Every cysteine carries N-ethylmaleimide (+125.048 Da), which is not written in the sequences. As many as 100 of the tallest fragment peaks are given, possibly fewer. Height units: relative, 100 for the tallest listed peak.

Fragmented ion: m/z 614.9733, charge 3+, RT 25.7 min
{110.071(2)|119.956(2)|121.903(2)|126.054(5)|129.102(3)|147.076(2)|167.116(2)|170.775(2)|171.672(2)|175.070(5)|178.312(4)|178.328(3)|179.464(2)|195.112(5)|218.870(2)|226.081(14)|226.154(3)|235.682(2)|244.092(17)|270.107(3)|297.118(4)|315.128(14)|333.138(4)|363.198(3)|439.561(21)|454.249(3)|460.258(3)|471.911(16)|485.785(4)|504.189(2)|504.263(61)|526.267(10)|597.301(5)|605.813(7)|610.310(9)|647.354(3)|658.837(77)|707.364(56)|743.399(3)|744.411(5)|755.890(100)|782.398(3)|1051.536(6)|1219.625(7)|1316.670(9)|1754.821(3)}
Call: SSSAPPPPAPTAAEQHAAR
Confidence: 90%
PTMs: none
Formula: C78H123N25O27
Precursor error: -2.1 ppm
Intensity explained: 64%
Bonds covered: 8 of 18
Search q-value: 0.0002
Labelled peaks: y4 454.249 | y7 782.398 | y10 1051.536 | y10++ 526.267 | y12 1219.625 | y12++ 610.310 | y13 1316.670 | y13++ 658.837 | y14++ 707.364 | y15++ 755.890 | b2 175.070 | b4 333.138 | b3-H2O 244.092 | b4-H2O 315.128 | a2 147.076 | internal-PP-CO 167.116 | internal-PP 195.112 | internal-PPPPA 460.258 | Imm-H 110.071

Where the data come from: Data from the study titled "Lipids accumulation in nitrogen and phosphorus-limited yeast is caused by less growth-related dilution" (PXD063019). Species in the dataset: Yarrowia lipolytica and Rhodotorula toruloides. Experimental condition: strain: IFO0880; material: cells; method: label-free data-dependent acquisition, Orbitrap Fusion Lumos. The proteins had been digested by trypsin. MS/MS fragmentation: HCD.